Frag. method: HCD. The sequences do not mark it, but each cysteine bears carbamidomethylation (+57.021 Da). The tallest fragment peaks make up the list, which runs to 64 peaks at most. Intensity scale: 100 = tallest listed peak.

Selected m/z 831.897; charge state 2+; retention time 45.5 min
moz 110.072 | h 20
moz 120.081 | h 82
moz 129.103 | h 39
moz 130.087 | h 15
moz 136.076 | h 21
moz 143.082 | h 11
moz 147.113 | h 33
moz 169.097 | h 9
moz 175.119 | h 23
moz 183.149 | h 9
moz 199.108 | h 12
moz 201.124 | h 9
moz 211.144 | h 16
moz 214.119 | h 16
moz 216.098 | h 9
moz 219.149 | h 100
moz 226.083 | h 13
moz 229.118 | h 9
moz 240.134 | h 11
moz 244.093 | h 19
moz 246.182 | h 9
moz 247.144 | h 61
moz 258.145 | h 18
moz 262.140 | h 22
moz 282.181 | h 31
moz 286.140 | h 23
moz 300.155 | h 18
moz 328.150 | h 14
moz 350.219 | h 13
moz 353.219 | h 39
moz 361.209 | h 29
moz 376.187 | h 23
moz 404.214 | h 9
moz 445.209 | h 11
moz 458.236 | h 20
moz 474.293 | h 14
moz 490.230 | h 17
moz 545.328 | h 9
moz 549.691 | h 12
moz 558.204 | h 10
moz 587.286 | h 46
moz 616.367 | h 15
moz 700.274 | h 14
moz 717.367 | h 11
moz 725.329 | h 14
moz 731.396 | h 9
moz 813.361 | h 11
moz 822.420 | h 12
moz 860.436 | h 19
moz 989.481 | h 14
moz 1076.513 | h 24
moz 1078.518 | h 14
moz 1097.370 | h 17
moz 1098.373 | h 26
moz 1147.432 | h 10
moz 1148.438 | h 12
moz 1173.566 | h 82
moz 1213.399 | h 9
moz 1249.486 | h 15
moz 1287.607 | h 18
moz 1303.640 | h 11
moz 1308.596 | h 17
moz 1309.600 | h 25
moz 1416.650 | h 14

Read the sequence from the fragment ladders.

At charge 2+, a precursor m/z of 831.897 gives a neutral mass of 1661.779 Da.

y ions: C-terminus first, starting mass water plus a proton (19.018):
y1 147.113: +128.095 = K
y2 262.140: +115.027 = D
y3 361.209: +99.069 = V
y4 474.293: +113.084 = L/I
y5 545.328: +71.035 = A
y6 616.367: +71.039 = A
y7 731.396: +115.029 = D
y8 860.436: +129.040 = E
y9 989.481: +129.045 = E
y10 1076.513: +87.032 = S
y11 1173.566: +97.053 = P
y12 1287.607: +114.041 = N
y13 1416.650: +129.043 = E
Subtract the last y ion from the whole peptide (MH+): 246.14 = a gap that could be F + V

We read the b series from the N-terminus, starting from a proton (1.007):
b2 247.144: +246.137 = a gap that could be F + V
b3 376.187: +129.043 = E
b4 490.230: +114.043 = N
b5 587.286: +97.056 = P

Putting the steps together: <gap 246.137>ENPSEEDAALVDK. This is not a full sequence. Mass does not tell L from I, so L stands for either.

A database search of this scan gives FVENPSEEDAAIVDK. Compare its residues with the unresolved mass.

Gap 246.137 -> FV (246.137)
Total: 1661.778 Da calculated, 1661.779 Da from the precursor.

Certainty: confident
Identified fragments: 219.149 [a2], 120.081 [imm(F)], 1173.566 [y11], 247.144 [b2], 587.286 [b5], 129.103 [y1-H2O], 147.113 [y1], 361.209 [y3], 1076.513 [y10], 376.187 [b3], 262.140 [y2], 244.093 [EN internal], 860.436 [y8], 1287.607 [y12], 490.230 [b4], 616.367 [y6], 130.087 [y1-NH3], 474.293 [y4], 1416.650 [y13], 989.481 [y9], 226.083 [EN-H2O internal], 143.082 [AA internal], 558.204 [PSEED internal], 731.396 [y7], 216.098 [EN-CO internal], 201.124 [VE-CO internal], 545.328 [y5], 229.118 [VE internal]